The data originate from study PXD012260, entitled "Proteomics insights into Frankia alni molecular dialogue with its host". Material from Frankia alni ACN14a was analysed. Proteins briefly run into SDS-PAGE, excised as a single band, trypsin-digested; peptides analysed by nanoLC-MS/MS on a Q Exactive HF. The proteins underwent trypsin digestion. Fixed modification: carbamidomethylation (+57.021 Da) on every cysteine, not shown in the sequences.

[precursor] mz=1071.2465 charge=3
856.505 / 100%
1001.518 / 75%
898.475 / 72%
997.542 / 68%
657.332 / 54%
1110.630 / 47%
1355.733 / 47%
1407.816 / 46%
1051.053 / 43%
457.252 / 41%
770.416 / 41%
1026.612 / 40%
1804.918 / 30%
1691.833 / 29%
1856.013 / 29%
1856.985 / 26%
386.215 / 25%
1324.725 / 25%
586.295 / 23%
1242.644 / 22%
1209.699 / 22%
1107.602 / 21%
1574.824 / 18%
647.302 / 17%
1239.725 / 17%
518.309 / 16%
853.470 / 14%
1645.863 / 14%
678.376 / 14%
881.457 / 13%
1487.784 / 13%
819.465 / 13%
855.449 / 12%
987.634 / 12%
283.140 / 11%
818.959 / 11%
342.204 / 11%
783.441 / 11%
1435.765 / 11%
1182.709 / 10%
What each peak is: 1001.52 b18^2, 898.48 y8, 997.54 y9, 657.33 y6, 1110.63 y10, 1355.73 b12, 1051.05 b19^2, 457.25 y4, 770.42 y7, 1856.01 y17, 386.22 y3, 1324.73 y12, 586.30 y5, 1242.64 b11, 1209.70 y11, 1107.60 b20^2, 1574.82 y14, 647.30 internal PLASYD, 853.47 b16-18^2, 1645.86 y15, 678.38 b12^2, 881.46 y8-17, 1487.78 y13, 819.47 b15^2 iso1, 855.45 b8, 283.14 internal APN, 818.96 b15^2, 342.20 b3, 783.44 b14^2
Assignment: VLEAELEAIHHLPLASYDVLVQLAEAPNR as its M+1 isotope
Posterior probability: 90%
Monoisotopic mass: 3209.7085 Da
Intensity explained: 71%
Observed mass: 3210.718 Da (M+1 peak)
Residues whose order the peaks leave open: V1-E3, A4-A8, I9-H11, P13-L14, P27-R29